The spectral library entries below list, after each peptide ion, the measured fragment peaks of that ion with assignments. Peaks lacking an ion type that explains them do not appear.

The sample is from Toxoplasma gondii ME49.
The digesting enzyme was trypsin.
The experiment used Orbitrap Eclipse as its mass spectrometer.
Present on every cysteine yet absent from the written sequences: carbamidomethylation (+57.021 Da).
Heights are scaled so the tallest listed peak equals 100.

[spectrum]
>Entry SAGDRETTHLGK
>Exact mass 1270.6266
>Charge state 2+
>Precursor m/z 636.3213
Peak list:
110.070  24 [imm. H]
129.102  14 [y1-H2O+]
147.112  14 [y1+]
186.123  8 [y2-H2O+]
187.107  8 [y2-NH3+]
204.134  46 [y2+]
317.218  35 [y3+]
469.212  37 [b5-H2O+]
471.264  23 [y8++]
478.216  100 [b9++]
534.758  43 [b10++]
557.282  10 [y10++]
563.269  49 [b11++]
627.312  70 [precursor-H2O++]
818.366  31 [b8+]
927.433  10 [a9+]
955.426  71 [b9+]
1040.518  21 [a10+]
1068.508  46 [b10+]
Probability: 99%

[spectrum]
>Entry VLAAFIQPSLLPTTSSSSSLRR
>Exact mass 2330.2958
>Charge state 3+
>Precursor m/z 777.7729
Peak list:
120.080  9 [imm. F]
175.119  11 [y1+]
185.092  2 [internal-PS]
185.126  4 [internal-LA]
185.164  14 [a2+]
191.118  2 [internal-AF-CO]
213.159  22 [b2+]
219.112  3 [internal-AF]
242.150  6 [internal-IQ]
256.166  4 [internal-LAA]
261.158  3 [internal-FI]
280.166  3 [internal-PSL-H2O]
284.196  19 [b3+]
290.150  9 [internal-AAF]
298.176  7 [internal-PSL]
327.240  3 [a4+]
332.198  2 [internal-AFI]
355.233  8 [b4+]
389.217  7 [internal-FIQ]
403.234  7 [internal-LAAF]
474.305  6 [a5+]
502.304  8 [b5+]
532.278  4 [y10-H2O++]
589.811  6 [y11++]
615.390  3 [b6+]
646.355  6 [y12++]
702.894  3 [y13++]
746.411  9 [y14++]
785.931  4 [y15-H2O++]
786.428  7 [y15-NH3++]
794.937  100 [y15++]
849.961  10 [y16-H2O++]
850.454  34 [y16-NH3++]
858.965  31 [y16++]
915.508  35 [y17++]
980.526  4 [y9+]
989.042  30 [y18++]
1024.560  13 [y19++]
1025.061  24 [y19++ isotope]
1051.571  4 [y20-NH3++]
1060.078  30 [y20++]
1060.580  44 [y20++ isotope]
1064.535  4 [y10-NH3+]
1160.599  3 [y11-H2O+]
1161.583  11 [y11-NH3+]
1178.607  14 [y11+]
1588.869  4 [y15+]
Probability: 99%

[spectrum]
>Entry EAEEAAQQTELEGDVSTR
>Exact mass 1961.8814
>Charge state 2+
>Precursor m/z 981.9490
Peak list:
112.087  3 [imm. R-NH3]
158.092  6 [y1-NH3+]
173.092  14 [a2+]
175.119  20 [y1+]
183.076  19 [b2-H2O+]
200.102  6 [internal-AQ]
201.087  33 [b2+]
241.082  18 [internal-EE-H2O]
259.092  22 [internal-EE]
272.124  9 [internal-EAA]
276.166  8 [y2+]
302.133  5 [a3+]
312.120  39 [b3-H2O+]
330.130  37 [b3+]
363.199  21 [y3+]
401.168  19 [internal-AEEA]
441.165  14 [b4-H2O+]
459.175  12 [b4+]
462.268  61 [y4+]
512.201  15 [b5-H2O+]
530.213  10 [b5+]
583.240  7 [b6-H2O+]
601.249  6 [b6+]
634.319  60 [y6+]
763.362  41 [y7+]
876.443  50 [y8+]
987.483  11 [y9-H2O+]
1005.487  38 [y9+]
1106.534  100 [y10+]
1216.583  21 [y11-H2O+]
1217.563  32 [y11-NH3+]
1234.594  76 [y11+]
1344.635  17 [y12-H2O+]
1345.625  33 [y12-NH3+]
1362.654  56 [y12+]
1416.656  6 [y13-NH3+]
1433.687  79 [y13+]
1504.727  41 [y14+]
1633.785  7 [y15+]
Probability: 99%

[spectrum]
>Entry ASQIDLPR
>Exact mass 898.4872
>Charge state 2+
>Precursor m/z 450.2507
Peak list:
84.044  26 [imm. Q-NH3]
86.096  30 [imm. L/I]
101.071  73 [imm. Q]
131.081  18 [a2+]
141.066  8 [b2-H2O+]
158.092  5 [y1-NH3+]
159.076  11 [b2+]
175.119  33 [y1+]
198.087  5 [internal-SQ-H2O]
216.098  18 [internal-SQ]
255.145  26 [y2-NH3+]
269.124  14 [b3-H2O+]
272.172  48 [y2+]
287.135  7 [b3+]
362.211  44 [y6-H2O++]
368.229  4 [y3-NH3+]
385.256  89 [y3+]
406.218  4 [y7-NH3++]
483.260  4 [y4-NH3+]
500.284  100 [y4+]
613.367  96 [y5+]
724.399  29 [y6-NH3+]
741.424  36 [y6+]
810.446  5 [y7-H2O+]
828.463  6 [y7+]
Probability: 99%